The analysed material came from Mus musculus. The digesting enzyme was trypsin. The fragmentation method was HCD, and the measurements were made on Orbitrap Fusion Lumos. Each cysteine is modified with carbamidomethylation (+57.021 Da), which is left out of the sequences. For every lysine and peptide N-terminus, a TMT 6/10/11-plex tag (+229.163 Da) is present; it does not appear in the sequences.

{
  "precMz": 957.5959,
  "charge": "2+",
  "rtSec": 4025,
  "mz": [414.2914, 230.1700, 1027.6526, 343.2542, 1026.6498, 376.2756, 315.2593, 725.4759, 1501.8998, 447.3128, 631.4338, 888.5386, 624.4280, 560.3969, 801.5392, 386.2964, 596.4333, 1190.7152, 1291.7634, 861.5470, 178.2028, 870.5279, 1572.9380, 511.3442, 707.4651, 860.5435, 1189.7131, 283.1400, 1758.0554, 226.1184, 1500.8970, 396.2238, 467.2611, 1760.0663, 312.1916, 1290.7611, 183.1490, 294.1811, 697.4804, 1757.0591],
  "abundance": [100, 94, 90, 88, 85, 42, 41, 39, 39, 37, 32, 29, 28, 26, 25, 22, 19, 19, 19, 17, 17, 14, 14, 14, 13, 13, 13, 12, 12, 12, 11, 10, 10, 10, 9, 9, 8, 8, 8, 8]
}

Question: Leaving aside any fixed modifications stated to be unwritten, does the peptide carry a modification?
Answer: No, nothing to report.

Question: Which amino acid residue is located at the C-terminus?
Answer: The residue is lysine (K).

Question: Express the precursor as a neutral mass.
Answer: 1913.177 Da, obtained as 2 × (m/z − 1.00728).

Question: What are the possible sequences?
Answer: LAPITYPQGLALAK - almost certain, 99%

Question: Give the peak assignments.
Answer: 226.1184 -> internal-PQ, 230.1700 -> intact tag, 283.1400 -> internal-PQG, 294.1811 -> internal-PIT-H2O, 312.1916 -> internal-PIT, 315.2593 -> a1, 343.2542 -> b1, 376.2756 -> y1, 386.2964 -> a2, 396.2238 -> internal-PQGL, 414.2914 -> b2, 447.3128 -> y2, 467.2611 -> internal-PQGLA, 511.3442 -> b3, 560.3969 -> y3, 596.4333 -> a4, 624.4280 -> b4, 631.4338 -> y4, 697.4804 -> a5, 707.4651 -> b5-H2O, 725.4759 -> b5, 801.5392 -> y6, 860.5435 -> a6, 870.5279 -> b6-H2O, 888.5386 -> b6, 1026.6498 -> y8, 1027.6526 -> y8 isotope, 1189.7131 -> y9, 1290.7611 -> y10, 1500.8970 -> y12

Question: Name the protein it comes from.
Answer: Ras-related C3 botulinum toxin substrate 2 (Rac2, Q05144), residues 134 to 147.

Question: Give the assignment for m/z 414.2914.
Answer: m/z 414.2914 is b2: the first 2 residues (LA), charge 1+.

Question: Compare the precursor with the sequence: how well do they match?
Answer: Referenced to the computed m/z of 957.5951, the error is +0.9 ppm.

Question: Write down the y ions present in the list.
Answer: y1, y2, y3, y4, y6, y8, y9, y10 and y12.